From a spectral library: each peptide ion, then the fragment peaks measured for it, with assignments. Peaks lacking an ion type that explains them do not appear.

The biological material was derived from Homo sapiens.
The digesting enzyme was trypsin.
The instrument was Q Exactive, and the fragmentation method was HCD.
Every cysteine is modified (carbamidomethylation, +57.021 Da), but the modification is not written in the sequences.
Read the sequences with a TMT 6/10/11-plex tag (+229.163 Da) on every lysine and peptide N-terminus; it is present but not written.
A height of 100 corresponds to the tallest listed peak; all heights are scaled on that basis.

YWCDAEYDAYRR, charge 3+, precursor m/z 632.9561
- (1054.446, 20) b6
- (1026.459, 14) y8-NH3
- (925.408, 18) b5
- (854.370, 71) b4
- (826.383, 21) y6-NH3
- (752.816, 13) y11^2
- (663.322, 27) y5-NH3
- (579.313, 29) b2
- (565.319, 21) y4
- (548.295, 24) y4-NH3
- (522.248, 33) y8^2
- (477.257, 15) y3-NH3
- (422.209, 31) y6^2
- (393.234, 41) b1
- (365.238, 23) a1
- (283.164, 90) y4^2
- (279.097, 11) int. YD
- (230.170, 100) tag ion
- (175.119, 97) y1
- (159.092, 47) W immonium
- (158.092, 16) y1-NH3
- (136.076, 77) Y immonium
- (133.043, 19) C(cam) immonium
Estimated confidence: 99%

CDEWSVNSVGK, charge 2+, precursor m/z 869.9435
- (1306.594, 20) b9
- (1278.593, 6) a9
- (1234.658, 16) y9
- (1207.523, 9) b8
- (1189.510, 15) b8-H2O
- (1120.489, 21) b7
- (1105.622, 18) y8
- (1006.448, 20) b6
- (988.435, 5) b6-H2O
- (919.541, 44) y7
- (907.379, 51) b5
- (889.376, 16) b5-H2O
- (879.386, 9) a5
- (860.938, 9) precursor-H2O^2
- (832.509, 23) y6
- (820.350, 23) b4
- (792.355, 23) a4
- (733.441, 48) y5
- (716.418, 5) y5-NH3
- (634.269, 70) b3
- (619.398, 25) y4
- (606.276, 28) a3
- (532.366, 25) y3
- (505.228, 77) b2
- (433.297, 72) y2
- (390.201, 25) b1
- (376.275, 41) y1
- (362.206, 26) a1
- (230.170, 100) tag ion
- (159.092, 3) W immonium
Estimated confidence: 99%